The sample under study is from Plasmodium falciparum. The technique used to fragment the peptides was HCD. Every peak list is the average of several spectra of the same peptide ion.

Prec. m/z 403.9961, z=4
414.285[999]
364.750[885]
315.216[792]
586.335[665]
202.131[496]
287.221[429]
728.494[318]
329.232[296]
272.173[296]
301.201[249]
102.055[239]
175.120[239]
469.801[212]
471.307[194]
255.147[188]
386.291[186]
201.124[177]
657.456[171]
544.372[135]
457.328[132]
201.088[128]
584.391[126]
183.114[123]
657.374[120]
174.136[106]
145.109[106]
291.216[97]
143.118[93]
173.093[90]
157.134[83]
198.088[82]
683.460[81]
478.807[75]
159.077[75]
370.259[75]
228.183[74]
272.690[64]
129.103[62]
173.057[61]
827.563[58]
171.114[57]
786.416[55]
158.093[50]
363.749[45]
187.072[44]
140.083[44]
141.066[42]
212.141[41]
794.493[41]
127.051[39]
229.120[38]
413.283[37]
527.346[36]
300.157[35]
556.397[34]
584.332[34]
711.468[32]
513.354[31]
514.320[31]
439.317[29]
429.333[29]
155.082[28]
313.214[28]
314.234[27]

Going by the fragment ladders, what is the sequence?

From precursor m/z 403.9961 and charge 4+, the neutral mass comes to 1611.955 Da.

y series, reading in from the C-terminus, initial value water plus a proton (19.018):
y1 175.120: +156.102 = R
y2 272.173: +97.053 = P
y3 544.372: +272.199 = K(+144.10)
y4 657.456: +113.084 = L/I
y5 728.494: +71.038 = A
y6 827.563: +99.069 = V
Taking the last y ion from MH+ leaves 785.40 = a gap, not read here

b series (read from the N-terminus; start 1.007, a proton):
b1 202.131: +201.124 = G with the terminal +144.10
b2 315.216: +113.085 = L/I
b3 414.285: +99.069 = V
b4 471.307: +57.022 = G
b5 586.335: +115.028 = D
b6 657.374: +71.039 = A
b7 786.416: +129.042 = E

Answer: the peptide is (+144.10)-GIVGDAEVALK(+144.10)PR, with calculated mass 1611.955 Da. The mass differences alone cannot distinguish L from I.

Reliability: confident
Ions assigned: 102.055 (imm E), 143.118 (int(VA-28)), 145.109 (cleaved tag), 158.093 (y1-17), 159.077 (int(DA-28)), 171.114 (int(VA)), 173.057 (int(GD)), 173.093 (int(AE-28)), 174.136 (a1), 175.120 (y1), 187.072 (int(DA)), 201.088 (int(AE)), 201.124 (int(EV-28)), 202.131 (b1), 229.120 (int(EV)), 255.147 (y2-17), 272.173 (y2), 272.690 (y3^2), 287.221 (a2), 300.157 (int(AEV)), 315.216 (b2), 329.232 (y4^2), 364.750 (y5^2), 370.259 (int(K(+144.10)P)), 386.291 (a3), 414.285 (b3), 457.328 (int(ALK(+144.10))), 469.801 (y7-18^2), 471.307 (b4), 478.807 (y7^2), 527.346 (y3-17), 544.372 (y3), 556.397 (int(VALK(+144.10))), 586.335 (b5), 657.374 (b6), 657.456 (y4), 711.468 (y5-17), 728.494 (y5), 786.416 (b7), 827.563 (y6)